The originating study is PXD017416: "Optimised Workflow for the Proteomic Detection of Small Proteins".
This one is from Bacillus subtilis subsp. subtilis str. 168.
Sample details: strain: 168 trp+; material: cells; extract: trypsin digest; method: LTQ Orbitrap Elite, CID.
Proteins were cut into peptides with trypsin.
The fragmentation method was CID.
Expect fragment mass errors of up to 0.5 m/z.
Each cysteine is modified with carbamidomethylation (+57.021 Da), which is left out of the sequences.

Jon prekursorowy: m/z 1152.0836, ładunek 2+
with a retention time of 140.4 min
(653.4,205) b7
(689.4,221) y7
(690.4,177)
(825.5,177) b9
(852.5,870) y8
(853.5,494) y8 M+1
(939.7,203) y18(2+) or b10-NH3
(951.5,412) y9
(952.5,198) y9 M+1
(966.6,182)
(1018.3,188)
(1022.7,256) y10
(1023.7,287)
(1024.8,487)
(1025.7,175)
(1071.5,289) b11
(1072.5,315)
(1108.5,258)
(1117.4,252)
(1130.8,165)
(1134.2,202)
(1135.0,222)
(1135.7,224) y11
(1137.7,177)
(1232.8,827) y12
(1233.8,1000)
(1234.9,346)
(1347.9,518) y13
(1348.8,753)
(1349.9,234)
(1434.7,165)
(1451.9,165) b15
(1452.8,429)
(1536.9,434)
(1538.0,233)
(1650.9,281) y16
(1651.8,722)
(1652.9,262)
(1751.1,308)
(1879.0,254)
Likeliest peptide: GIVGVQVDGMDPLAVYAATAEAR (0.90)
Modifications: none; Formula: C100H163N27O33S; Calculated monoisotopic mass: 2302.1627 Da; Precursor error: -4.4 ppm; Explained intensity: 39%; Source protein: Pyruvate dehydrogenase E1 component subunit alpha (pdhA, P21881); Position in protein: 230-252; Measured neutral mass: 2302.153 Da; Peptide ends: one end was not made by the enzyme